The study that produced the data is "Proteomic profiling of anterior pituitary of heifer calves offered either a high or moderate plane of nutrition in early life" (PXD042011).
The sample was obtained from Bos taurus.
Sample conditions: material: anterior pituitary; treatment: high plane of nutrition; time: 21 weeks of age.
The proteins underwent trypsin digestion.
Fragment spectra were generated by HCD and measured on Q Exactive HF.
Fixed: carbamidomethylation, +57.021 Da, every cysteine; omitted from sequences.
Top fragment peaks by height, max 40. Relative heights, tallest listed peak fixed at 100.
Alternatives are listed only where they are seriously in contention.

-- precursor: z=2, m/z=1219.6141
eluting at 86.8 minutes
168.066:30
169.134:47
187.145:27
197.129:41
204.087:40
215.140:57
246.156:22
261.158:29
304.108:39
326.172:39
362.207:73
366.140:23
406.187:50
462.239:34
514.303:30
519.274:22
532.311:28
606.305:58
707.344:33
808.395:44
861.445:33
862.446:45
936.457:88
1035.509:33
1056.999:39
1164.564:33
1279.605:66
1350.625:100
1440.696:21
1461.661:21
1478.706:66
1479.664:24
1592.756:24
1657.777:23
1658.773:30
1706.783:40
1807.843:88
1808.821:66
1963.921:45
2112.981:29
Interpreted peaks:
m/z 246.16: y2
m/z 406.19: y3
m/z 519.27: y4
m/z 606.31: y5
m/z 707.34: y6
m/z 808.40: y7
m/z 936.46: y8
m/z 1035.51: y9
m/z 1164.56: y10
m/z 1279.61: y11
m/z 1350.63: y12
m/z 1478.71: y13
m/z 1706.78: y15
m/z 1807.84: y16
m/z 1963.92: y18
m/z 215.14: b2
m/z 362.21: b3
m/z 532.31: b5
m/z 1461.66: y13-NH3
m/z 197.13: b2-H2O
m/z 514.30: b5-H2O
m/z 187.15: a2
m/z 261.16: internal-LF
Candidate: TLFLGVTDLQADEVQTTSLCAR - almost certain, 99%
Modifications: only the fixed ones
Formula: C104H172N28O37S
Theoretical neutral mass: 2437.2159 Da
Precursor mass error: -0.9 ppm
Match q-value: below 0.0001
Protein: Collagen alpha-1(XIV) chain (COL14A1, E1BA17)
Protein's organism: Bos taurus